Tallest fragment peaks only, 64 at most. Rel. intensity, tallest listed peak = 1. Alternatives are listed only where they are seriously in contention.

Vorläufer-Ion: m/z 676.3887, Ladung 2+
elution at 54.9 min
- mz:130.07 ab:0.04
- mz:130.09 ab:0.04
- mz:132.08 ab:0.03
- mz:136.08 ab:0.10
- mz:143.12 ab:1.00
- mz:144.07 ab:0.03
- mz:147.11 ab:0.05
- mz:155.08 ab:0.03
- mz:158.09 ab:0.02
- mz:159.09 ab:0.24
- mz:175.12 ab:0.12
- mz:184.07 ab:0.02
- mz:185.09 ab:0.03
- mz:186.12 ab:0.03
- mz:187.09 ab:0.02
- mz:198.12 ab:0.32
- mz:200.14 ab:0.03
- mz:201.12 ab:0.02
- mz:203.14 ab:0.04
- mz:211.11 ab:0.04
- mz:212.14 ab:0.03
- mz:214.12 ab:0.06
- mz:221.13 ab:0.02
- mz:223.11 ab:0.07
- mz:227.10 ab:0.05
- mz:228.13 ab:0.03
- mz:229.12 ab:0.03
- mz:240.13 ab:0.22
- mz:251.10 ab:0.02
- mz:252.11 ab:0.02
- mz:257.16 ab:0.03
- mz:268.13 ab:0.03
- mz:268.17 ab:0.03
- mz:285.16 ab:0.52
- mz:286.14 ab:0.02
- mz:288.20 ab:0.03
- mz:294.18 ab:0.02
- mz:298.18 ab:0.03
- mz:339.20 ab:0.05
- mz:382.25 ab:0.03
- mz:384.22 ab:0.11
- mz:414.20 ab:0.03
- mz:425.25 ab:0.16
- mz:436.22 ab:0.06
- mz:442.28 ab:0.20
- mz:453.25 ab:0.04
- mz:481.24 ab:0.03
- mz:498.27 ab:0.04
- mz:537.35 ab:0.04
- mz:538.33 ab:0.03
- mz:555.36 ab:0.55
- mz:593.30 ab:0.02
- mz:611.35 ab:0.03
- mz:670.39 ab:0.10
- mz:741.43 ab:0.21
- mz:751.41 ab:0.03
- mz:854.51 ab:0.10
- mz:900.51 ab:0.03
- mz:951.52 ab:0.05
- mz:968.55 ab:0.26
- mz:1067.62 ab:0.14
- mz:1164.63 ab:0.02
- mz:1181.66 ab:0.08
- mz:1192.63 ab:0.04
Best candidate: (cam)-LNVNIADLPGLR
ID confidence: fairly high, 85%
Lower-ranked matches: none close
Chemical formula: C59H102N18O18
Monoisotopic mass: 1350.7619 Da
Intensity explained: 69%
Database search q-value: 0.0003
Neutral mass: 1350.763 Da
Residues the ladder does not order: P9-G10
Fragment matches: a1 (143.12); PG internal (155.08); y1-17 (158.09); y1 (175.12); NV-28 internal (186.12); NI-28 internal (200.14); DL-28 internal (201.12); NV internal (214.12); NI internal (228.13); DL internal (229.12); a2 (257.16); b2-17 (268.13); LPG internal (268.17); b2 (285.16); y2 (288.20); b3 (384.22); NIAD internal (414.20); y4-17 (425.25); y4 (442.28); b4-17 (481.24); b4 (498.27); y5-17 (538.33); y5 (555.36); b5 (611.35); y6 (670.39); y7 (741.43); y8 (854.51); y9-17 (951.52); y9 (968.55); y10 (1067.62); y11-17 (1164.63); y11 (1181.66)

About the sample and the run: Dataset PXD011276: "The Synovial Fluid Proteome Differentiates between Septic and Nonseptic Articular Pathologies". The material is from Equus caballus. Recorded for this sample: material: synovial fluid; health: healthy; collection: post mortem, abattoir; extract: ProteoMiner low-abundance protein enrichment, on-bead tryptic digest. Enzyme used for proteolysis: trypsin. Run on Q Exactive.